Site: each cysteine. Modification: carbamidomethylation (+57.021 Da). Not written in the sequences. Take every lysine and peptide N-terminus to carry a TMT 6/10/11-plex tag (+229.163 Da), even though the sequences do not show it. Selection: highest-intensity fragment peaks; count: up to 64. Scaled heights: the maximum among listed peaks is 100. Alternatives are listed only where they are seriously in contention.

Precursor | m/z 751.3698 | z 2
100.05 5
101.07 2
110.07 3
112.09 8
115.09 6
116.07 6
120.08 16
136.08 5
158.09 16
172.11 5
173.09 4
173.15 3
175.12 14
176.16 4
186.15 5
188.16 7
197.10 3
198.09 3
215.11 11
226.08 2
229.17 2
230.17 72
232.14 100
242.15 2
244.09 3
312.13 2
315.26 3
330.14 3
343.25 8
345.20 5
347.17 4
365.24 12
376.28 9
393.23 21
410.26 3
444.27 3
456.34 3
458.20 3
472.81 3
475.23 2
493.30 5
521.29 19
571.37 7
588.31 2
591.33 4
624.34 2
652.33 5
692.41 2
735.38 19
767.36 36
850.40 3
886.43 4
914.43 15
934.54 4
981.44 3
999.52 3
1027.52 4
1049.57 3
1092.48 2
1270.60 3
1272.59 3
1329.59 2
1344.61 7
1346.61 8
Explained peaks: 101.07 [imm Q], 112.09 [imm R-NH3], 120.08 [imm F], 136.08 [imm Y], 158.09 [y1-NH3], 175.12 [y1], 215.11 [y2-NH3], 230.17 [intact tag], 232.14 [y2], 242.15 [internal LQ], 244.09 [internal QD], 330.14 [y3-NH3], 347.17 [y3], 365.24 [a1], 393.23 [b1], 458.20 [y4-NH3], 475.23 [y4], 493.30 [a2], 521.29 [b2], 588.31 [y5], 624.34 [a3], 652.33 [b3], 735.38 [y6], 767.36 [b4], 850.40 [y7], 886.43 [a5], 914.43 [b5], 981.44 [y8], 999.52 [a6], 1027.52 [b6], 1092.48 [y9-NH3], 1270.60 [b8]
Candidate sequences:
1. YQMDFLQDGR (prob. 99%)
PTMs: only the fixed ones
Elemental formula: C63[13C]4H101N16[15N]O20S
Explained intensity: 75%
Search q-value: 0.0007
Species: Mus musculus
Order taken from the database: none

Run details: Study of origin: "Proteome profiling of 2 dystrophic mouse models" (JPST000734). The sample analysed here came from Mus musculus. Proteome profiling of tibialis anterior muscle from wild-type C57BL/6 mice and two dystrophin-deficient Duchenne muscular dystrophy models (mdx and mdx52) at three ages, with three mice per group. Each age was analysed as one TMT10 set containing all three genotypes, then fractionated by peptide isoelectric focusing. Conditions of this sample: strain: C57BL/6 background; material: tibialis anterior muscle; health: mixed: healthy and Duchenne muscular dystrophy models; time: 80 weeks of age; multiplexed genotypes: wild type, mdx, mdx52 (3 mice each); fraction: IEF fraction 27. Proteins were subjected to digestion with trypsin. Acquisition: HCD on Q Exactive.